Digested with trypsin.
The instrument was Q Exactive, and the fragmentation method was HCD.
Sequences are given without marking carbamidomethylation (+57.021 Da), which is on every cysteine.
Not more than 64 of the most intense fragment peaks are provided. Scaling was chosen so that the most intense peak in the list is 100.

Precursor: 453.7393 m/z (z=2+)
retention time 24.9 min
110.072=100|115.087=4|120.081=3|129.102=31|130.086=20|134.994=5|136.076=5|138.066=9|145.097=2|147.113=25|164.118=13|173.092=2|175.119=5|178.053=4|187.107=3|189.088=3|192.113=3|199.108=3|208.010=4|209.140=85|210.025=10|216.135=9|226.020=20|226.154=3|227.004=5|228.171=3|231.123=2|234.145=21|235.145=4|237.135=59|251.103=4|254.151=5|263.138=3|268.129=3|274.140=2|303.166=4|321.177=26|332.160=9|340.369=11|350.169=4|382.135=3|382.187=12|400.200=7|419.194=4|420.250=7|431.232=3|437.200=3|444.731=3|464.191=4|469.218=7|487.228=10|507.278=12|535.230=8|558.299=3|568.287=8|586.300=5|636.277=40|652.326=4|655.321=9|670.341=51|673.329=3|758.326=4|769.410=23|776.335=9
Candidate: HVYSVSSK, 0.99
Modifications: none
Elemental formula: C40H63N11O13
Theoretical neutral mass: 905.4607 Da
Intensity explained: 74%
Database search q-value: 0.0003
Neutral mass: 905.464 Da
Identified fragments: Imm-H 110.072 | y1-18 129.102 | y1-17 130.086 | Imm-Y 136.076 | y1 147.113 | internal SV 187.107 | a2 209.140 | y2-18 216.135 | y2 234.145 | internal VY-28 235.145 | b2 237.135 | internal YS 251.103 | internal VY 263.138 | internal SVS 274.140 | y3-18 303.166 | y3 321.177 | internal VYS-18 332.160 | internal VYS 350.169 | b3-18 382.187 | b3 400.200 | y4 420.250 | internal YSVS 437.200 | precursor-18^2 444.731 | b4-18 469.218 | b4 487.228 | y5 507.278 | b5-18 568.287 | b5 586.300 | y6-18 652.326 | b6-18 655.321 | y6 670.341 | b6 673.329 | y7 769.410